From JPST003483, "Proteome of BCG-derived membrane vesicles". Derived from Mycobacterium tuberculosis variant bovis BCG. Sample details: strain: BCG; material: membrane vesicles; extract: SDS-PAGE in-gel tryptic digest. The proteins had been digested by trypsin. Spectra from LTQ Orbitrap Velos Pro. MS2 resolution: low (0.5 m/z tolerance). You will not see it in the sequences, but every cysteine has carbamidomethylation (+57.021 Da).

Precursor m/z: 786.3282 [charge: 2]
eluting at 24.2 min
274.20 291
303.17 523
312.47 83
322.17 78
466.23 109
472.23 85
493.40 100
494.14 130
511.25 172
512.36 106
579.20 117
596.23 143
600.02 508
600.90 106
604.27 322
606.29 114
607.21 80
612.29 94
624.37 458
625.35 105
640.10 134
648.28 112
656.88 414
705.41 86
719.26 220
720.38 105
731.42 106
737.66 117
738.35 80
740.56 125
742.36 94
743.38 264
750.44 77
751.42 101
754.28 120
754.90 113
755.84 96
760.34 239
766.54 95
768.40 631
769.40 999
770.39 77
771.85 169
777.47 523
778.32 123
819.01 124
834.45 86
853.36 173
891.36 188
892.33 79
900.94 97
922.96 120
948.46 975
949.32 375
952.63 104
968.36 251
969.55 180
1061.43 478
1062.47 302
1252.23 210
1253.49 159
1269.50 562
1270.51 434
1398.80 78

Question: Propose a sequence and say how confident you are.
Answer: SGDNHLGGDDWDQR 99%

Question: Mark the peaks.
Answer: 303.17 y2 | 604.27 y4 | 719.26 y5 | 834.45 y6 | 891.36 y7 | 948.46 y8 | 1061.43 y9 | 600.02 y10^2 | 656.88 y11^2 | 511.25 b5 | 624.37 b6 | 738.35 b8 | 853.36 b9 | 968.36 b10 | 1269.50 b12 | 494.14 b5-NH3 | 606.29 b6-H2O | 596.23 a6 | 777.47 prec-H2O^2 | 625.35 b6 M+1 | 720.38 y5 M+1 | 892.33 y7 M+1 | 949.32 y8 M+1 | 969.55 b10 M+1 | 1062.47 y9 M+1 | 1270.51 b12 M+1

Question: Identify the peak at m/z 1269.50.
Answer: m/z 1269.50 = b12; the first 12 residues (SGDNHLGGDDWD), charge 1+.